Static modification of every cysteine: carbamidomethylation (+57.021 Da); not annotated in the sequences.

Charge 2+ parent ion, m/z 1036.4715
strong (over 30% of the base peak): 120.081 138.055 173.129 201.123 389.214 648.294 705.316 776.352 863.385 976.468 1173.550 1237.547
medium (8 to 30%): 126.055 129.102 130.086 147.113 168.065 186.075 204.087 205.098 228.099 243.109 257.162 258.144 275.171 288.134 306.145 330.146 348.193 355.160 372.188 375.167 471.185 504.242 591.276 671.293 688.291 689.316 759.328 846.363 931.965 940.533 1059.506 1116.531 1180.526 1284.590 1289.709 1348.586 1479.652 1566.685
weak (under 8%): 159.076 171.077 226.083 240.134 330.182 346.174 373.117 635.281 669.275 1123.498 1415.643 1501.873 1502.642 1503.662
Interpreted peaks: 147.113 = y1, 275.171 = y2, 389.214 = y3, 504.242 = y4, 591.276 = y5, 648.294 = y6, 705.316 = y7, 776.352 = y8, 863.385 = y9, 976.468 = y10, 1123.498 = y11, 1180.526 = y12, 1237.547 = y13, 1479.652 = y15, 1566.685 = y16, 201.123 = b2, 348.193 = b3, 129.102 = y1-H2O, 130.086 = y1-NH3, 257.162 = y2-H2O, 258.144 = y2-NH3, 372.188 = y3-NH3, 688.291 = y7-NH3, 759.328 = y8-NH3, 846.363 = y9-NH3, 1059.506 = y11-CH4SO, 1116.531 = y12-CH4SO, 1173.550 = y13-CH4SO, 1348.586 = y14-NH3, 1415.643 = y15-CH4SO, 330.182 = b3-H2O, 173.129 = a2, 159.076 = int GT, 205.098 = int FG, 243.109 = int NQ, 288.134 = int FGT-H2O, 306.145 = int FGT, 375.167 = int GGM[+15.9949]L, 120.081 = immonium F
Suggested sequence: SLFGTSNQGGM[+15.9949]LSAGGSDNQK
Confidence: high
Chemical formula: C83H134N26O34S
Calculated monoisotopic mass: 2070.9276 Da
Error: +0.4 ppm
Intensity explained: 79%
Bond coverage: 17 of 20
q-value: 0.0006
Residues the ladder does not order: S1-L2, G4-T5, N7-Q8

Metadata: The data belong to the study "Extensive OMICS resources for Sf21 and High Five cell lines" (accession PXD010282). The study's record names Spodoptera frugiperda and Trichoplusia ni. Sample details: strain: Sf21; material: cells; extract: tryptic peptides, high pH reversed-phase prefractionated; method: MaxQuant Andromeda peak list, HCD FTMS. Digest: trypsin. Multiply charged fragments may be listed at their singly charged m/z, since the data were charge-deconvoluted.